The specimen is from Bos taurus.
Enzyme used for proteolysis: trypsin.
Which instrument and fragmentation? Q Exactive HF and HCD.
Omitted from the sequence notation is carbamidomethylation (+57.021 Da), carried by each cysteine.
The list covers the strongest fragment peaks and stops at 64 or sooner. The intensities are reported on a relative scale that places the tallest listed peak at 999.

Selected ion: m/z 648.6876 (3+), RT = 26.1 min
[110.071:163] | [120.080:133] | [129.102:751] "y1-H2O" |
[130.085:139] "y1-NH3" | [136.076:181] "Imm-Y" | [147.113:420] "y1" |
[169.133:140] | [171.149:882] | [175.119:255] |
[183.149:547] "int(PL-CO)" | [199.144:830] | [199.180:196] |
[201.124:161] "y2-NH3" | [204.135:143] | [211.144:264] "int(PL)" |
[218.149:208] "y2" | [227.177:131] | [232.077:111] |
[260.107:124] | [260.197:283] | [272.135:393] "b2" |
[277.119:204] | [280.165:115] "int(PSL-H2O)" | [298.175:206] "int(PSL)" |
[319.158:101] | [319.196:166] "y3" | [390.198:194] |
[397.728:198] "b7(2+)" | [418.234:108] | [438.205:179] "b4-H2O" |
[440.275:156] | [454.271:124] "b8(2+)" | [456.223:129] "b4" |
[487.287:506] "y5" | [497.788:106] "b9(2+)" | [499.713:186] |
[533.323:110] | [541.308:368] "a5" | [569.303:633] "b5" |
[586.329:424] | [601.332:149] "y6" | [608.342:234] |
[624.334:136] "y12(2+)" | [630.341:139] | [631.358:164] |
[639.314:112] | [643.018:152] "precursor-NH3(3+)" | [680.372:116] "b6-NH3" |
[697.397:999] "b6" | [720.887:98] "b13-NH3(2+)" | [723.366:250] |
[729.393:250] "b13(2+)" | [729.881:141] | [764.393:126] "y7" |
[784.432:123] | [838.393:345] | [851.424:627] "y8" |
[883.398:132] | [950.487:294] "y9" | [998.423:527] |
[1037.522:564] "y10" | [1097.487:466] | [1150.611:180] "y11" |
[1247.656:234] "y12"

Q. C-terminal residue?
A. That is lysine (K).

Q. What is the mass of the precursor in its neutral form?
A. 1943.041 Da, from (m/z − 1.00728) × 3.

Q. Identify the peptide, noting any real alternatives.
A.
* RDPSLKPLSVSYNPATAK: 99%

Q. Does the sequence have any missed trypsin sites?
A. 1 missed, following R1.

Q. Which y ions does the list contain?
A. y1, y2, y3, y5, y6, y7, y8, y9, y10, y11 and y12.